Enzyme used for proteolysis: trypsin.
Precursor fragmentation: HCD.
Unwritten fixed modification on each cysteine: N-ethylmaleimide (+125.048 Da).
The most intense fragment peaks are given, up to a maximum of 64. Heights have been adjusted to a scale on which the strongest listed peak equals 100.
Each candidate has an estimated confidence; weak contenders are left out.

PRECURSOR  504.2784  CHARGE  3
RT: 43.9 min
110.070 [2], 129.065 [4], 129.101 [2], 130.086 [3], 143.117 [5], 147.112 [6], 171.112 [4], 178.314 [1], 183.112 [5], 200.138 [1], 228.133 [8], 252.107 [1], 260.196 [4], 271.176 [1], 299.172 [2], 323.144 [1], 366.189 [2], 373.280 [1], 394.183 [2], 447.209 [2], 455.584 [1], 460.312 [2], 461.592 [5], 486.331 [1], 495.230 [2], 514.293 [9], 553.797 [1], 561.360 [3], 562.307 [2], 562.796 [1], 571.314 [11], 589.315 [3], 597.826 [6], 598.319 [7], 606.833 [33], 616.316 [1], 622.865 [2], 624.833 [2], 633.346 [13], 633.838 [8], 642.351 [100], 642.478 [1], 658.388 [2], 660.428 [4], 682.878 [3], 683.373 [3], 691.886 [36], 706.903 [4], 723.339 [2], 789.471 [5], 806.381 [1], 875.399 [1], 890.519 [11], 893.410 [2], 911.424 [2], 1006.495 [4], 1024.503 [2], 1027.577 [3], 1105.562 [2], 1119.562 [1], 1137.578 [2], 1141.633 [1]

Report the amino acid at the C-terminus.
It is lysine (K).

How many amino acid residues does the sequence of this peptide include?
Its length is 15 residues.

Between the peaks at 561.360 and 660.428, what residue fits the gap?
That is a gap of 99.068, so it matches valine (V) (residue mass 99.068).

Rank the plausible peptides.
1. GAVAANHTEVTSLIK (0.99)

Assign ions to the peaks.
110.070 -> Imm-H | 129.065 -> b2 | 129.101 -> y1-18 | 130.086 -> y1-17 | 143.117 -> internal AV-28 | 147.112 -> y1 | 171.112 -> internal AV | 200.138 -> a3 | 228.133 -> b3 | 252.107 -> internal NH | 260.196 -> y2 | 271.176 -> a4 | 299.172 -> b4 | 323.144 -> internal ANH | 373.280 -> y3 | 394.183 -> internal AANH | 460.312 -> y4 | 461.592 -> y13^3+ | 514.293 -> y9^2+ | 561.360 -> y5 | 562.307 -> y10-18^2+ | 562.796 -> y10-17^2+ | 571.314 -> y10^2+ | 597.826 -> y11-18^2+ | 598.319 -> y11-17^2+ | 606.833 -> y11^2+ | 633.346 -> y12-18^2+ | 633.838 -> y12-17^2+ | 642.351 -> y12^2+ | 660.428 -> y6 | 682.878 -> y13-18^2+ | 683.373 -> y13-17^2+ | 691.886 -> y13^2+ | 789.471 -> y7 | 890.519 -> y8 | 1027.577 -> y9